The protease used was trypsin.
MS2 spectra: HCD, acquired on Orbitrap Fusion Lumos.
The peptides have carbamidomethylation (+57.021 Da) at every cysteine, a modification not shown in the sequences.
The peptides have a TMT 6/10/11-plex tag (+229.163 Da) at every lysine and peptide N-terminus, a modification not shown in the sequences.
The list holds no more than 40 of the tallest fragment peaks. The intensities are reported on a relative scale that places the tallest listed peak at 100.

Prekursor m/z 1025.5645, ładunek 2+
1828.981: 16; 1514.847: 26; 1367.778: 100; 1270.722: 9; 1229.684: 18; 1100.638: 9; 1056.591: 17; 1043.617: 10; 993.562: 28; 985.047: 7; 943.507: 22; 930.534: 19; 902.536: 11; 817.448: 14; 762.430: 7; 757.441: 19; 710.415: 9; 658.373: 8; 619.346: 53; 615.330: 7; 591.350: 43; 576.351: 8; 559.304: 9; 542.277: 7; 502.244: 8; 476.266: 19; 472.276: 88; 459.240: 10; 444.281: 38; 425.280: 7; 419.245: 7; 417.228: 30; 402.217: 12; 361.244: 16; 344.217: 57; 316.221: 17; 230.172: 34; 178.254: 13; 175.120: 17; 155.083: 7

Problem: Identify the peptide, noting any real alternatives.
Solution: {"NQFPTLLGEVVM(+15.99)GPFR": "99%"}

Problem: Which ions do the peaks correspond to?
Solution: 1367.778: y13-CH4SO, 472.276: b2, 344.217: b1, 619.346: b3, 591.350: a3, 444.281: a2, 230.172: whole tag, 993.562: p-CH4SO(2+), 1514.847: y14-CH4SO, 943.507: y9-CH4SO, 930.534: b6, 757.441: y7-CH4SO, 476.266: y4, 1229.684: b9, 1056.591: y10-CH4SO, 316.221: a1, 175.120: y1, 817.448: b5, 402.217: y3-NH3, 902.536: a6, 1043.617: b7, 459.240: y4-NH3, 559.304: y5-CH4SO, 1100.638: b8, 1270.722: y12-CH4SO, 658.373: y6-CH4SO, 419.245: y3, 155.083: int GP, 425.280: int PTLL